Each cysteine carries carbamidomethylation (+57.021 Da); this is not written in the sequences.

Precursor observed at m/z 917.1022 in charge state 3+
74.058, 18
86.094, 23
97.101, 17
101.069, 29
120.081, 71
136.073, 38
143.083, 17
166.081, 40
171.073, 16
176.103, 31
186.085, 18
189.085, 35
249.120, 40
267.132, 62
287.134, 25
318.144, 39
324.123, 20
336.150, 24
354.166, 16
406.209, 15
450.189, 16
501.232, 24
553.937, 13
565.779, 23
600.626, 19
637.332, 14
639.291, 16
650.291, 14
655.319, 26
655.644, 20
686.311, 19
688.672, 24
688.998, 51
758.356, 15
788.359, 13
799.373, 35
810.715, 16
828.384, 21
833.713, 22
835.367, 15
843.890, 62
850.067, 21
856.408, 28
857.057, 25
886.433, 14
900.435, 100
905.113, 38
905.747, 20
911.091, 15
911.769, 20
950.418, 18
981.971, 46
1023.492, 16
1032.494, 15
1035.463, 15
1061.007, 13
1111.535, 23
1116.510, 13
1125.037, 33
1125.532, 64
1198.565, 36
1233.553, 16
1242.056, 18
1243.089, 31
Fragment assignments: 900.435: b17²⁺ | 120.081: immonium F | 1125.532: b21²⁺+i | 843.890: b16²⁺ | 267.132: y2 | 981.971: b18²⁺ | 249.120: y2-H2O | 1198.565: b22²⁺ | 189.085: internal-ST | 1125.037: b21²⁺ | 101.069: immonium Q | 287.134: internal-TGQ | 336.150: y3-H2O | 501.232: y4 | 86.094: immonium L/I | 1111.535: y20-H2O²⁺ | 686.311: y6 | 186.085: internal-GQ | 950.418: y8 | 354.166: y3 | 1023.492: b19-H2O²⁺ | 1233.553: b23-NH3²⁺ | 911.091: precursor-H2O³⁺ | 1032.494: b19²⁺ | 758.356: b14²⁺ | 835.367: b16-NH3²⁺ | 1116.510: b21-NH3²⁺ | 1061.007: b20²⁺
Leading candidate: DHASVQINVGHLDENGIYTGQFSTF
ID confidence: 90%
Other contenders: none found
Mods: none; Chemical formula: C121H177N33O41; Calculated monoisotopic mass: 2748.2780 Da; Matched intensity: 52%; Cleavages seen: 9 of 24; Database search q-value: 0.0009; Protein: 40S ribosomal protein S21 (L484_023537, W9R6P8); Observed mass: 2748.285 Da; Peptide ends: one end was not made by the enzyme

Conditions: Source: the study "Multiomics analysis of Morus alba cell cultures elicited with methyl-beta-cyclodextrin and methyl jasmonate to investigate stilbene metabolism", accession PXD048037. Species sampled: Morus alba. Morus alba cell suspension cultures were elicited with methyl-beta-cyclodextrin plus methyl jasmonate to study stilbene biosynthesis. Elicited and control cultures were sampled over a time course, and label-free proteomics was run at 24, 48 and 72 hours alongside RNA-seq used to reannotate the genome. Conditions of this sample: material: suspension culture cells; extract: total protein, phenol extraction, tryptic digest. Protease: trypsin. The peptide ions were fragmented by CID; the mass spectrometer was 6550 iFunnel Q-TOF LC/MS.